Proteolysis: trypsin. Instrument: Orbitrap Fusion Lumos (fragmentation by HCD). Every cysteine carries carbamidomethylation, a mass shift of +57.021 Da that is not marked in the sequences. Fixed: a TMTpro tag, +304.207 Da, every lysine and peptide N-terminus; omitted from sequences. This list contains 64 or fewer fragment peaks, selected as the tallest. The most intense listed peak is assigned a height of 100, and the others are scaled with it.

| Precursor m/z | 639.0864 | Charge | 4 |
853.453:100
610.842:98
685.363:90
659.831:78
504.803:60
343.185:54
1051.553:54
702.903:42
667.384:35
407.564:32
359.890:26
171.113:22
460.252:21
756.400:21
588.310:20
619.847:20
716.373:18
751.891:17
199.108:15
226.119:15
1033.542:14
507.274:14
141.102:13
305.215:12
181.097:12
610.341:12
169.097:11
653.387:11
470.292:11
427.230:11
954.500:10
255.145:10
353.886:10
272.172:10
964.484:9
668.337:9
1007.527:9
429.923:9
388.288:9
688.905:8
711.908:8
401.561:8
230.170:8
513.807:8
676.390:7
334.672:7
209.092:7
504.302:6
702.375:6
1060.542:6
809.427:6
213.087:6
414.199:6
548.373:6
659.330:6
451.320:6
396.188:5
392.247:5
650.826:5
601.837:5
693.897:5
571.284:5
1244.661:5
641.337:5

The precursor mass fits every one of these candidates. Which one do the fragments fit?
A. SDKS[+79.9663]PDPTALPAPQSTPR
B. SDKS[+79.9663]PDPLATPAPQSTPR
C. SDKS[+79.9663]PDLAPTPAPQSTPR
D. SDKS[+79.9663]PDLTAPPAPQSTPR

It's C: SDKS[+79.9663]PDLAPTPAPQSTPR. Totals of matched b and y ions: 12 for A, 13 for B, 16 for C and 13 for D.

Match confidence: very strong
Assignments:
272.17	y2
460.25	y4
588.31	y5
685.36	y6
343.19	y6^2
756.40	y7
853.45	y8
427.23	y8^2
954.50	y9
1051.55	y10
392.25	b1
507.27	b2
470.29	b3^2
659.83	b6^2
716.37	b7^2
751.89	b8^2
255.15	y2-NH3
571.28	y5-NH3
668.34	y6-NH3
334.67	y6-NH3^2
1033.54	y10-H2O
504.80	b4-H3PO4^2
610.84	b6-H3PO4^2
650.83	b6-H2O^2
667.38	b7-H3PO4^2
702.90	b8-H3PO4^2
141.10	int(AP-CO)
169.10	int(AP)
171.11	int(PT-CO)
181.10	int(PT-H2O)
199.11	int(PT)
213.09	int(PD)
226.12	int(PQ)
414.20	int(PQST)
305.22	whole tag